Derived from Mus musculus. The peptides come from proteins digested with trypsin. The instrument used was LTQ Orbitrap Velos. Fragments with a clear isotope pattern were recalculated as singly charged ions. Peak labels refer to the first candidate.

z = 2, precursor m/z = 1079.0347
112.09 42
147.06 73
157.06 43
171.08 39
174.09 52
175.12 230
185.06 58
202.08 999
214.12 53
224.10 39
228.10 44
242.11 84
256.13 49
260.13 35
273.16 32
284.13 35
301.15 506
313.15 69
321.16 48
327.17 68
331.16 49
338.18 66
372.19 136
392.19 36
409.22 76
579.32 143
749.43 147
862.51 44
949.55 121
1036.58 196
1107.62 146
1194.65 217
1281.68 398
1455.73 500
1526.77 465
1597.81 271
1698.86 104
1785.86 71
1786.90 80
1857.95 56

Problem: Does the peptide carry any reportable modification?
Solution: Yes, this peptide has propionamide on C9.

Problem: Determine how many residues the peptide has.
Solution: Residue count: 22.

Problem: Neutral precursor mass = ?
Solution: The value is 2156.055 Da, the product of (m/z − 1.00728) and 2.

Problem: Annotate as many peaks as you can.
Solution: 175.12 y1, 338.18 y2, 409.22 y3, 579.32 y5, 749.43 y7, 862.51 y8, 949.55 y9, 1036.58 y10, 1107.62 y11, 1194.65 y12, 1281.68 y13, 1455.73 y14, 1526.77 y15, 1597.81 y16, 1698.86 y17, 202.08 b2, 301.15 b3, 372.19 b4, 321.16 y2-NH3, 392.19 y3-NH3, 185.06 b2-NH3, 284.13 b3-NH3, 174.09 a2, 273.16 a3, 214.12 int(NV), 242.11 int(AST-H2O), 260.13 int(AST), 331.16 int(ASTA), 112.09 immonium R-NH3

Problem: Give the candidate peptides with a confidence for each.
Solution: SNVASTAAC(+71.04)SSASSLGLGLAYR [0.99]

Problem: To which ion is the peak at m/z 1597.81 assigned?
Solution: For m/z 1597.81, the assignment is y16: the last 16 residues (AACSSASSLGLGLAYR), charge 1+.

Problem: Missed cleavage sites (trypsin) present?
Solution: The peptide contains none.

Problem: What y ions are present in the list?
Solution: y1, y2, y3, y5, y7, y8, y9, y10, y11, y12, y13, y14, y15, y16 and y17.